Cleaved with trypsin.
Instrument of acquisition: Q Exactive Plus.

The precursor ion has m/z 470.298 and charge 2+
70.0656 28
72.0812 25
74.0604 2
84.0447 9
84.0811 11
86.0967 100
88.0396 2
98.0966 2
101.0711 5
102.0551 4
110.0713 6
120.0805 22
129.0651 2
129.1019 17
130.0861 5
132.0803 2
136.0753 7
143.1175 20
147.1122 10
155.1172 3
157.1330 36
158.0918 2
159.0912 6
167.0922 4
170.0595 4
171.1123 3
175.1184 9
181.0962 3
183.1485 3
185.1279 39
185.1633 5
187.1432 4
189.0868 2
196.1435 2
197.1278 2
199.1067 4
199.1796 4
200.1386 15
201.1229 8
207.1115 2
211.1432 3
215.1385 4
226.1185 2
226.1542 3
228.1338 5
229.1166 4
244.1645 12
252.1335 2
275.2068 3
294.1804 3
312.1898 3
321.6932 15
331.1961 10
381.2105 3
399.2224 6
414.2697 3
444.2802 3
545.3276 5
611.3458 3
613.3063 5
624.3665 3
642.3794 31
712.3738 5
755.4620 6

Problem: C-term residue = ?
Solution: Lysine (K)

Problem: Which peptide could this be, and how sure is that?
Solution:
#1 ALLPTISPK (confidence 99%)

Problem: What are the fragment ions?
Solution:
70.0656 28 immonium P
72.0812 25 unknown
74.0604 2 immonium T
84.0447 9 unknown
84.0811 11 immonium K-17
86.0967 100 immonium L/I
88.0396 2 unknown
98.0966 2 unknown
101.0711 5 unknown
102.0551 4 unknown
110.0713 6 unknown
120.0805 22 unknown
129.0651 2 unknown
129.1019 17 y(1)-18
130.0861 5 y(1)-17
132.0803 2 unknown
136.0753 7 unknown
143.1175 20 unknown
147.1122 10 y(1)
155.1172 3 unknown
157.1330 36 a(2)
158.0918 2 unknown
159.0912 6 unknown
167.0922 4 unknown
170.0595 4 unknown
171.1123 3 int. PT-28
175.1184 9 unknown
181.0962 3 int. PT-18
183.1485 3 int. LP-28
185.1279 39 b(2)
185.1633 5 unknown
187.1432 4 int. TI-28
189.0868 2 unknown
196.1435 2 unknown
197.1278 2 int. TI-18
199.1067 4 int. PT
199.1796 4 unknown
200.1386 15 unknown
201.1229 8 int. IS
207.1115 2 unknown
211.1432 3 int. LP
215.1385 4 int. TI
226.1185 2 unknown
226.1542 3 y(2)-18
228.1338 5 unknown
229.1166 4 unknown
244.1645 12 y(2)
252.1335 2 unknown
275.2068 3 unknown
294.1804 3 int. LPT-18
312.1898 3 int. LPT
321.6932 15 y(6)^2
331.1961 10 y(3)
381.2105 3 unknown
399.2224 6 int. PTIS
414.2697 3 unknown
444.2802 3 y(4)
545.3276 5 y(5)
611.3458 3 unknown
613.3063 5 unknown
624.3665 3 y(6)-18
642.3794 31 y(6)
712.3738 5 unknown
755.4620 6 y(7)

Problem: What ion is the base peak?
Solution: The ion observed at m/z 86.0967 is immonium L/I. It represents the immonium ion of leucine or isoleucine.